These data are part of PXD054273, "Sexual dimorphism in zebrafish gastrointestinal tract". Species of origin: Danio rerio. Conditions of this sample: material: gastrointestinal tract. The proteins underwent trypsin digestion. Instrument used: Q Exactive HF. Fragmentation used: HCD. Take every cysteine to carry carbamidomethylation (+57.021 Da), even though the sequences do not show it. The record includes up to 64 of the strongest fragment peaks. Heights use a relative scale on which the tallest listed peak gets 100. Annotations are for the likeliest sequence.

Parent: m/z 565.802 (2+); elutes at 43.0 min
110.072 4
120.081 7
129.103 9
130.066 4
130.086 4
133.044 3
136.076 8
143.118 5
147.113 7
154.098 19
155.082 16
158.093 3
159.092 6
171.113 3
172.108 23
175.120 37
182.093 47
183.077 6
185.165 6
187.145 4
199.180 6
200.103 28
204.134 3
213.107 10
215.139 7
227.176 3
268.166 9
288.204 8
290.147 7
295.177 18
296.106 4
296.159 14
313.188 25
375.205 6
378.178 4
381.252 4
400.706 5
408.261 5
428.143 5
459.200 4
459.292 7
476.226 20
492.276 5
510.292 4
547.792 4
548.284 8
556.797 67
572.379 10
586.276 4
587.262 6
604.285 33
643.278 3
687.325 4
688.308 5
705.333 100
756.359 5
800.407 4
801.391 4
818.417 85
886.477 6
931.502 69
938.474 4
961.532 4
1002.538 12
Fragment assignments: y1 (175.120); y2 (290.147); y3 (476.226); y4 (604.285); y5 (705.333); y6 (818.417); y7 (931.502); y8 (1002.538); b2 (200.103); b3 (313.188); y1-NH3 (158.093); y3-NH3 (459.200); y4-H2O (586.276); y4-NH3 (587.262); y5-H2O (687.325); y5-NH3 (688.308); y6-H2O (800.407); y6-NH3 (801.391); y6-H2O 2+ (400.706); b2-H2O (182.093); b2-NH3 (183.077); b3-H2O (295.177); b3-NH3 (296.159); b4-H2O (408.261); b5-NH3 (510.292); b8-H2O (938.474); a2 (172.108); prec-H2O 2+ (556.797); internal LT-CO (187.145); internal IL-CO (199.180); internal LT (215.139); internal IL (227.176); immonium W (159.092)
Candidates, best first: {"QAILTQWDR": "99%"}
Elemental formula: C50H79N15O15 | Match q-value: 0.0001 | Measured neutral mass: 1129.589 Da | Order taken from the database: none